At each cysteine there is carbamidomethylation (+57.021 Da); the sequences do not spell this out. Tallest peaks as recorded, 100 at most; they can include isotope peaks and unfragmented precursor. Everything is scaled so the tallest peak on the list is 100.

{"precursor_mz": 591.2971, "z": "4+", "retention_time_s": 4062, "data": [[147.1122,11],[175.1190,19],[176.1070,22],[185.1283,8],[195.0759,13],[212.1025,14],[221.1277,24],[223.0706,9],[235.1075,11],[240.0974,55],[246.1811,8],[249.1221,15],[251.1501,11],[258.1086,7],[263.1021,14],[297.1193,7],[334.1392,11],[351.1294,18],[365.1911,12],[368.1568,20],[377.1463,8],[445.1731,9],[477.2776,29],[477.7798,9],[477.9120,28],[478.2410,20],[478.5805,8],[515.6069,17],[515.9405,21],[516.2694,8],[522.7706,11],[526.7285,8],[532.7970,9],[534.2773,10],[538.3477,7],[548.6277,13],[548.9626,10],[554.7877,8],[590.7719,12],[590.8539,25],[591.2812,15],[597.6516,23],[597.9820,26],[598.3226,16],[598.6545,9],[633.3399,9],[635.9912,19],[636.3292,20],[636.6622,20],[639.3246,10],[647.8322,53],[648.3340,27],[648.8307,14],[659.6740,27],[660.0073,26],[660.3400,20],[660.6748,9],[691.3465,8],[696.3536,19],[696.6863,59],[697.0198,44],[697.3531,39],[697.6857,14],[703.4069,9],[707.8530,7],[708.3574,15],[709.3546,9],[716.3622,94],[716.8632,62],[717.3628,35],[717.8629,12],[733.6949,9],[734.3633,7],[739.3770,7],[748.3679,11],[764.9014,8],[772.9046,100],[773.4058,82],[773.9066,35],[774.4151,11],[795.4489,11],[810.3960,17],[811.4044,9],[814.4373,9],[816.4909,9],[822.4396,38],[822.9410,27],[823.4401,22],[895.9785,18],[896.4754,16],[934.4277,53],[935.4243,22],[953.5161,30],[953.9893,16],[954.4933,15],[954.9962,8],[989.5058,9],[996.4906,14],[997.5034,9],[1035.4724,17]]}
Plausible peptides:
1) EQQADFVLHNNRDEQHLLR (99%)
Elemental formula: C100H156N34O33
Error: +0.8 ppm
Share of listed intensity explained: 56%
Bond coverage: 11 of 18
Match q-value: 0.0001
Protein's organism: Bdellovibrio bacteriovorus
Precursor neutral mass: 2361.159 Da
Labelled peaks:
mz,ion
175.12,y1
235.11,int. DF-CO
240.10,b2-H2O
251.15,int. LH
258.11,b2
263.10,int. DF
334.14,int. ADF
365.19,int. LHN
368.16,b3-H2O
477.91,y11^3
515.61,y12^3
515.94,y12^3 isotope
538.35,y4
548.63,y13^3
548.96,y13^3 isotope
597.65,y14^3
597.98,y14^3 isotope
635.99,y15^3
636.33,y15^3 isotope
636.66,y15^3 2nd isotope
639.32,y10-NH3^2
647.83,y10^2
648.33,y10^2 isotope
648.83,y10^2 2nd isotope
659.67,y16^3
660.01,y16^3 isotope
660.34,y16^3 2nd isotope
660.67,y16^3 3rd isotope
707.85,y11-NH3^2
716.36,y11^2
716.86,y11^2 isotope
717.36,y11^2 2nd isotope
717.86,y11^2 3rd isotope
772.90,y12^2
773.41,y12^2 isotope
773.91,y12^2 2nd isotope
774.42,y12^2 3rd isotope
795.45,y6
822.44,y13^2
822.94,y13^2 isotope
823.44,y13^2 2nd isotope
895.98,y14^2
896.48,y14^2 isotope

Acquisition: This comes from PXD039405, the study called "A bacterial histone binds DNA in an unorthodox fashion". Sample conditions: organism: Bdellovibrio bacteriovorus; material: cells; extract: whole cell extract; method: Q Exactive, HCD, 120 min gradient. Digested with trypsin. The experiment used HCD for fragmentation.